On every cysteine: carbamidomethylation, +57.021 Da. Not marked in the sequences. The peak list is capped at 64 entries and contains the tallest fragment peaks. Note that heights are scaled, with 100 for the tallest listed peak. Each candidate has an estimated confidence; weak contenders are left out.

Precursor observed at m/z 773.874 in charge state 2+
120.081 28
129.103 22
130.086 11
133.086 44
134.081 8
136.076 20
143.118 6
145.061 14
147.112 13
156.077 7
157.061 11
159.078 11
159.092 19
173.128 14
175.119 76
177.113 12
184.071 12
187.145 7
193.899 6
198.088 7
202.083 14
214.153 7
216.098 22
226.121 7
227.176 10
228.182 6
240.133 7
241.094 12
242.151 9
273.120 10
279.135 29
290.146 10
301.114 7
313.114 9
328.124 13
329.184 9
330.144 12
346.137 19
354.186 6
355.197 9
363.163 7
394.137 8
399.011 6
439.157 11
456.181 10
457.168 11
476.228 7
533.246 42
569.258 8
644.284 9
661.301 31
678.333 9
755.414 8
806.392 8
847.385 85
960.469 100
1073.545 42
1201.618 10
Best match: GSNSQIIWQGWDR [99%]
Modified residues: none
Chemical formula: C68H99N21O21
Monoisotopic mass: 1545.7324 Da
Cleavages seen: 10 of 12
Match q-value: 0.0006
Species: Aspergillus fumigatus
Observed mass: 1545.733 Da
Interpreted peaks: {"175.12": "y1", "290.15": "y2", "476.23": "y3", "533.25": "y4", "661.30": "y5", "847.39": "y6", "960.47": "y7", "1073.55": "y8", "1201.62": "y9", "145.06": "b2", "346.14": "b4", "273.12": "y2-NH3", "644.28": "y5-NH3", "241.09": "b3-H2O", "328.12": "b4-H2O", "456.18": "b5-H2O", "457.17": "b5-NH3", "184.07": "int(SN-H2O)", "198.09": "int(SQ-H2O)", "202.08": "int(SN)", "216.10": "int(SQ)", "227.18": "int(II)", "242.15": "int(QI)", "329.18": "int(SQI)", "159.09": "immonium W"}

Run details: Organism(s): Aspergillus fumigatus CEA10. The sample: strain: CEA10; extract: SDS buffer extract. Proteins were cut into peptides with trypsin. The instrument was Q Exactive HF.